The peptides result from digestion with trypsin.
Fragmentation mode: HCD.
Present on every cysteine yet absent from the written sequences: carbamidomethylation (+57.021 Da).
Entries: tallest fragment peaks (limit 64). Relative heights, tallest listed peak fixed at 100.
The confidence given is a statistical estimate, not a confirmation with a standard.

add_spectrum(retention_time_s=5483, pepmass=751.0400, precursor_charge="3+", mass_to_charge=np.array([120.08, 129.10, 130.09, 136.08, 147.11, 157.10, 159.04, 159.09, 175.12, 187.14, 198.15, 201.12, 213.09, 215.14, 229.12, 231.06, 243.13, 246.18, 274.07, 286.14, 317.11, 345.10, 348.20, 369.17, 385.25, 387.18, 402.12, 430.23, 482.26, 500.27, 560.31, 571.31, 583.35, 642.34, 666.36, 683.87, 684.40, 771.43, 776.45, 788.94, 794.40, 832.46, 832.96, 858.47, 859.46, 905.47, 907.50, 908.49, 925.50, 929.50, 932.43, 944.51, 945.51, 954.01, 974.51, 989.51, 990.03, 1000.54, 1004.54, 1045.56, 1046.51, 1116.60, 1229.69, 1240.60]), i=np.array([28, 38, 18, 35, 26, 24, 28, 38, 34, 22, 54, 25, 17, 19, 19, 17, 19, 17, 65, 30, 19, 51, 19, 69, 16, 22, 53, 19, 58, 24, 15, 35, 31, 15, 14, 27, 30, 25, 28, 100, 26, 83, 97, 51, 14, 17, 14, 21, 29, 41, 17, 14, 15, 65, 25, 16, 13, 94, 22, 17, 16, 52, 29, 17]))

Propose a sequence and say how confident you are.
{"[+43.0058]-DDAGWSPLHIAASAGRDEIVK": 0.99}

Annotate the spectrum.
y15²⁺ at 788.94, y16²⁺ iso1 at 832.96, y16²⁺ at 832.46, b2 at 274.07, y18²⁺ at 954.01, b4 at 402.12, y11 at 1116.60, b3 at 345.10, y1-H2O at 129.10, W immonium at 159.09, y17²⁺ at 925.50, y12 at 1229.69, b1 at 159.04, y13²⁺ at 683.87, y1 at 147.11, internal-PLH at 348.20, a3 at 317.11, y1-NH3 at 130.09, y2 at 246.18, y10 at 1045.56

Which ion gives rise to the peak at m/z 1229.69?
The ion y12 accounts for m/z 1229.69: the last 12 residues (IAASAGRDEIVK), charge 1+.